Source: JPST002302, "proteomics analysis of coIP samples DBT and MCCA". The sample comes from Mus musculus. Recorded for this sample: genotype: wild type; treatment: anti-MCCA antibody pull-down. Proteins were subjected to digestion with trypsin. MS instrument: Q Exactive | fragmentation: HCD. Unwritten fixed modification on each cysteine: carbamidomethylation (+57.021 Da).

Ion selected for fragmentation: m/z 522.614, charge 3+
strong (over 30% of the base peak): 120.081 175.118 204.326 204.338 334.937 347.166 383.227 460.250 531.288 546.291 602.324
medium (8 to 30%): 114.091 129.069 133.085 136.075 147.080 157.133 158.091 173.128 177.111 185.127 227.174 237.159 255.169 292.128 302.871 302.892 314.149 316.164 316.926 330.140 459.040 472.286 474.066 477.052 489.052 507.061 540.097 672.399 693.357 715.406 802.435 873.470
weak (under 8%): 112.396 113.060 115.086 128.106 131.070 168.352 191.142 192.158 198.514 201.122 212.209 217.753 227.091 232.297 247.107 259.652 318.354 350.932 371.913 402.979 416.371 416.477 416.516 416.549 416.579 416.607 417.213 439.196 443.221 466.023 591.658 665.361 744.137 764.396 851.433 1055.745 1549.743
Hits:
1. [Acetyl]-VIQYFASIAAIGDR: highly likely
Mods: acetylation on the N-terminus
Theoretical neutral mass: 1564.8249 Da
Intensity explained: 57%
Backbone bonds with an ion: 11 of 13
Protein's organism: Mus musculus
Observed mass: 1564.820 Da
Order not shown by the fragments: V1-I2, G12-D13
Ion assignments: y1 at 175.12, y3 at 347.17, y4 at 460.25, y5 at 531.29, y6 at 602.32, y7 at 715.41, y8 at 802.44, y9 at 873.47, b2 at 255.17, b3 at 383.23, b4 at 546.29, b5 at 693.36, b6 at 764.40, b7 at 851.43, y1-17 at 158.09, y3-17 at 330.14, y4-17 at 443.22, b2-18 at 237.16, a1 at 114.09, a2 at 227.17, a5 at 665.36, int(IA-28) at 157.13, int(SI-28) at 173.13, int(IA) at 185.13, int(SI) at 201.12, int(QY) at 292.13, int(QYF) at 439.20, imm(F) at 120.08, imm(Y) at 136.08